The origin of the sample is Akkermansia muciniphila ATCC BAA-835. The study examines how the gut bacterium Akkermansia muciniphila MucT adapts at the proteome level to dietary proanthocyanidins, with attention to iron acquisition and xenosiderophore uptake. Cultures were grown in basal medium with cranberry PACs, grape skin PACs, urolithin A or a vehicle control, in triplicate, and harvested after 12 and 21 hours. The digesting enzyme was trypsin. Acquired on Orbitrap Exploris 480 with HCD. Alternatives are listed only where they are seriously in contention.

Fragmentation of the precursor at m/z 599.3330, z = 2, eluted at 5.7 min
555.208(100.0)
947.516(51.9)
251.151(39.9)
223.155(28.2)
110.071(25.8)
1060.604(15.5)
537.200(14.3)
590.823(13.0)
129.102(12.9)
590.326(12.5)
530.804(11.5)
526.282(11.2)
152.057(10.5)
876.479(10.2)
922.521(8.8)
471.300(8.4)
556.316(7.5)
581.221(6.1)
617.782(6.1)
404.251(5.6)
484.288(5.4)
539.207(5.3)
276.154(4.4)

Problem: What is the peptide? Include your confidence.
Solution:
* HLASKQEKEK, probability 99%

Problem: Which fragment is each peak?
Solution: y8 (947.516) | b2 (251.151) | a2 (223.155) | imm. H (110.071) | y9 (1060.604) | precursor-NH3²⁺ (590.823) | y1-H2O (129.102) | precursor-H2O²⁺ (590.326) | y9²⁺ (530.804) | b9²⁺ (526.282) | y7 (876.479) | y3 (404.251) | y2 (276.154)